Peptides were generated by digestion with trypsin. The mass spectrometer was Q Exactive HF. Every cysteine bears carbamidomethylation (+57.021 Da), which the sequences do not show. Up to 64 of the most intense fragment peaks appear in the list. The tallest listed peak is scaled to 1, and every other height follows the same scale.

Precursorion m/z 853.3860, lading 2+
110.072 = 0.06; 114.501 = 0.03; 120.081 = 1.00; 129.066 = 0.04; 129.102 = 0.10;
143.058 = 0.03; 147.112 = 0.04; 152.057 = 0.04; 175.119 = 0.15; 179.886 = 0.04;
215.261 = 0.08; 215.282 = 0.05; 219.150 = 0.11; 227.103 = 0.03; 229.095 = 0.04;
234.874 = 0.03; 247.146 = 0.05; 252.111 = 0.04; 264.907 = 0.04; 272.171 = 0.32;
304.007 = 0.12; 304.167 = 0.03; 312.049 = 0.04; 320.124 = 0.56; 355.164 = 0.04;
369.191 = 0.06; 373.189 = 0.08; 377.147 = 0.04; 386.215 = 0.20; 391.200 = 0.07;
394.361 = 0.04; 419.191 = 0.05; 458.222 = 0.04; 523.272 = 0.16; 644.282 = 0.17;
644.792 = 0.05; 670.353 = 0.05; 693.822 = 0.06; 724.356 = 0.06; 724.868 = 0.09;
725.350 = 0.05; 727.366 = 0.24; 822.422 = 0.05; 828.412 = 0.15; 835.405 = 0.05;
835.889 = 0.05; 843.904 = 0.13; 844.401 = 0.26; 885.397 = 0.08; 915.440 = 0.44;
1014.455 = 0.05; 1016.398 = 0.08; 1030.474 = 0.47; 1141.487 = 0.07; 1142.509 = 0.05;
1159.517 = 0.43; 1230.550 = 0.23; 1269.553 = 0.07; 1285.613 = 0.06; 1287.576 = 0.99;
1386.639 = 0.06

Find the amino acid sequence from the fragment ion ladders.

Precursor (2+) at m/z 853.3860: neutral mass 1704.757 Da.

With water plus a proton (19.018) as the starting point, the y ladder from the C-terminus reads:
y1 175.119: +156.101 = R
y2 272.171: +97.052 = P
y3 386.215: +114.044 = N
y4 523.272: +137.057 = H
y5 670.353: +147.081 = F
y6 727.366: +57.013 = G
y7 828.412: +101.046 = T
y8 915.440: +87.028 = S
y9 1030.474: +115.034 = perhaps D
y10 1159.517: +129.043 = E
y11 1230.550: +71.033 = A
y12 1287.576: +57.026 = G
y13 1386.639: +99.063 = V
From the last y ion to the intact peptide (MH+): 319.13 = a stretch that the mass alone does not identify

From a start of one proton (1.007), the b ions read from the N-terminal end:
b? 320.124: +319.117 = a stretch that the mass alone does not identify
b? 419.191: +99.067 = V

Reading, N- to C-terminus: [319.117 Da]VGAE[115.034 Da]STGFHNPR (unresolved stretches are given as masses).

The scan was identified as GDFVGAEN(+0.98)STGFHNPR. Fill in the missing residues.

GDF weighs 319.117, for the gap of 319.117.
N(+0.98) weighs 115.027, for the gap of 115.034.
Total: 1704.749 Da calculated, 1704.757 Da from the precursor.

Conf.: 99%
Fragment ions: 175.119 y1, 272.171 y2, 386.215 y3, 523.272 y4, 670.353 y5, 727.366 y6, 828.412 y7, 915.440 y8, 458.222 y8++, 1030.474 y9, 1159.517 y10, 1230.550 y11, 1287.576 y12, 644.282 y12++, 1386.639 y13, 693.822 y13++, 320.124 b3, 419.191 b4, 369.191 y3-NH3, 1141.487 y10-H2O, 1269.553 y12-H2O, 391.200 a4, 129.066 int(GA), 219.150 int(FV-CO), 247.146 int(FV), 252.111 int(HN), 304.167 int(FVG), 110.072 imm H, 120.081 imm F